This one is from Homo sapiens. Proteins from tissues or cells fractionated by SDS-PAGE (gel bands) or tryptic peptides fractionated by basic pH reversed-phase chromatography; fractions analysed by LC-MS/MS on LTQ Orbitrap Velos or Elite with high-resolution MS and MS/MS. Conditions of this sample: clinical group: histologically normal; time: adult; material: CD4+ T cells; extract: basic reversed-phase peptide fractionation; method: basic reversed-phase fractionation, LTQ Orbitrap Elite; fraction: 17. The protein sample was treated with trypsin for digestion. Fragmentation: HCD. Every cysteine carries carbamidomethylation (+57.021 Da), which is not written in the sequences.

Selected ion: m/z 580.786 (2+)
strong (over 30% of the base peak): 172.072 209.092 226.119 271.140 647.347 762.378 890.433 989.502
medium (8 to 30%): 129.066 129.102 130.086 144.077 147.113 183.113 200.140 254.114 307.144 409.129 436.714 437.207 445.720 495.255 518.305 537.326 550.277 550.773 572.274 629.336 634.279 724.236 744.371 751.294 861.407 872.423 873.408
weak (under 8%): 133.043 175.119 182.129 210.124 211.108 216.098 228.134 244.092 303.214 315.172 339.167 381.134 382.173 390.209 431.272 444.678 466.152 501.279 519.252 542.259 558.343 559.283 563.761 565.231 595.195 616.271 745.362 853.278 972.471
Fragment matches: y1 147.113 | y2 303.214 | y3 431.272 | y4 518.305 | y5 647.347 | y6 762.378 | y7 890.433 | y7^2+ 445.720 | y8 989.502 | y8^2+ 495.255 | b1 172.072 | b2 271.140 | y1-18 129.102 | y1-17 130.086 | y4-17 501.279 | y5-18 629.336 | y5-18^2+ 315.172 | y6-18 744.371 | y7-18 872.423 | y7-17 873.408 | y7-18^2+ 436.714 | y7-17^2+ 437.207 | y8-17 972.471 | b2-17 254.114 | b3-17 382.173 | a1 144.077 | precursor-17^2+ 572.274 | int(VQ-28) 200.140 | int(SQ) 216.098 | int(VQ) 228.134 | int(QD) 244.092
Best hit: [+43.0058]-QVQDESQRK
ID confidence: near certain, 99%
Mods: carbamylation on the N-terminus
Monoisotopic mass: 1159.5582 Da
Matched intensity: 67%
Cleavages seen: 8 of 8
Species: Homo sapiens
Neutral mass: 1159.557 Da
Order taken from the database: none